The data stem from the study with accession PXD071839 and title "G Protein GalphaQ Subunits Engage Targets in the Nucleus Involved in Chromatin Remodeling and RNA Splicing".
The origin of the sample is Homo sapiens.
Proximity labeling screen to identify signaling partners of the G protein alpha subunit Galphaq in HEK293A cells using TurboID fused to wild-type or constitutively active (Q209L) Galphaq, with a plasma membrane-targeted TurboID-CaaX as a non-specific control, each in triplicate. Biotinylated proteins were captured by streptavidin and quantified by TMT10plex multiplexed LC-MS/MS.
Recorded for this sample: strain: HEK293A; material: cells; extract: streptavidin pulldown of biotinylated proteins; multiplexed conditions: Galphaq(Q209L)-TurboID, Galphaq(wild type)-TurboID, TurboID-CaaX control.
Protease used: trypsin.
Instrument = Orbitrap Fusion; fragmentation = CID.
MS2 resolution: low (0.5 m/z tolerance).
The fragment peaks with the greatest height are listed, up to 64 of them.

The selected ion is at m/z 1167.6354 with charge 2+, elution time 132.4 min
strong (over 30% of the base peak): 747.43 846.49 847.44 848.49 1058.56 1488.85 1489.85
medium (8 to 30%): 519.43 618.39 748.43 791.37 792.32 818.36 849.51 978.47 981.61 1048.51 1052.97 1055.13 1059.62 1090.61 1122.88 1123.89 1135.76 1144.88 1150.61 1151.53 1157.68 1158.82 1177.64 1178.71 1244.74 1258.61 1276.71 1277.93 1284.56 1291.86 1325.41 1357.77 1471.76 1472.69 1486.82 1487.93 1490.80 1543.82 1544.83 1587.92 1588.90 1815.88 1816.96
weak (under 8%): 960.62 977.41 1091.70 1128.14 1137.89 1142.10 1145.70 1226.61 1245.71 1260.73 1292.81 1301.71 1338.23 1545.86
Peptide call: (+304.21)-VDVEVPDVSLEGPE(+57.02)GK(+304.21) (prob. 0.70)
Marked peaks: 791.37 [y4]; 977.41 [y6 +EG]; 1090.61 [y7 +L]; 1177.64 [y8 +S]; 1276.71 [y9 +V]; 1488.85 [y11 +PD]; 1587.92 [y12 +V]; 1815.88 [y14 +VE]; 519.43 [b2 +(+304.21)-VD]; 618.39 [b3 +V]; 747.43 [b4 +E]; 846.49 [b5 +V]; 1058.56 [b7 +PD]; 1157.68 [b8 +V]; 1244.74 [b9 +S]; 1357.77 [b10 +L]; 1486.82 [b11 +E]; 1543.82 [b12 +G]; 960.62 [y6-NH3]; 1471.76 [y11-NH3]; 1226.61 [b9-H2O]; 748.43 [b4 iso1]; 847.44 [b5 iso1]; 1059.62 [b7 iso1]; 1091.70 [y7 iso1]; 1178.71 [y8 iso1]; 1245.71 [b9 iso1]; 1472.69 [y11-NH3 iso1]; 1487.93 [b11 iso1]; 1489.85 [y11 iso1]; 1544.83 [b12 iso1]; 1588.90 [y12 iso1]; 1816.96 [y14 iso1]